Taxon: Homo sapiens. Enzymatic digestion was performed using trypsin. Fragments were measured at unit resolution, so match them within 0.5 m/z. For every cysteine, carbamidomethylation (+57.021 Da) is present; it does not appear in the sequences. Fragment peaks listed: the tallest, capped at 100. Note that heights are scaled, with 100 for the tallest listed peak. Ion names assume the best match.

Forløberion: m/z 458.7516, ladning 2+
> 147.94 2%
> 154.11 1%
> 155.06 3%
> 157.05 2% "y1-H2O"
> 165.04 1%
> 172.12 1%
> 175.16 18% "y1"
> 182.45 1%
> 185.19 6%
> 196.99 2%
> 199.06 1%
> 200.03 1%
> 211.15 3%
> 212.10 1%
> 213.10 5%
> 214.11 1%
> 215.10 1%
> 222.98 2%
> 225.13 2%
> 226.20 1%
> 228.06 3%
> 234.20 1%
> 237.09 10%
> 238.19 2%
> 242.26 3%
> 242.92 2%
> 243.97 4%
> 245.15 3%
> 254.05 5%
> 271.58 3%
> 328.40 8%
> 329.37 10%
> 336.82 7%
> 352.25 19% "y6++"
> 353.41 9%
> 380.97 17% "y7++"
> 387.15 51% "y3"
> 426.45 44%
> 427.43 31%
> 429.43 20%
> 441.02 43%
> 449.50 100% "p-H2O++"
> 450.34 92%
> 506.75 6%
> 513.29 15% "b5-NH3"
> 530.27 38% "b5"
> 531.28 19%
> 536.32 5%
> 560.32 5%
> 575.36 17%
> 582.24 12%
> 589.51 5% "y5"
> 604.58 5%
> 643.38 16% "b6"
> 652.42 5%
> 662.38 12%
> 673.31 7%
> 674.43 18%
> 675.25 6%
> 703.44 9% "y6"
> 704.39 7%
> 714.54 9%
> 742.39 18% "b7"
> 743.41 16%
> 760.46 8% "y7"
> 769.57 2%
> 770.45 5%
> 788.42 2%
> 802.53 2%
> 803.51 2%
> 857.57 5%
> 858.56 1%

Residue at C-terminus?
Arginine, R.

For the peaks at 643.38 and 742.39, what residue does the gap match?
Observed 99.01, residue mass 99.07, matched to valine (V).

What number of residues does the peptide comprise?
The peptide is 8 residues long.

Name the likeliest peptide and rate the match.
RGNSDIVR (very likely)

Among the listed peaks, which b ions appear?
b5, b6 and b7.

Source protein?
M-phase phosphoprotein 8 (MPHOSPH8, Q99549), residues 677 to 684.

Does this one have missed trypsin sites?
Missed after R1; count 1.

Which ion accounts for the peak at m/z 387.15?
The peak at m/z 387.15 is the ion y3, which here means the last 3 residues (IVR), charge 1+.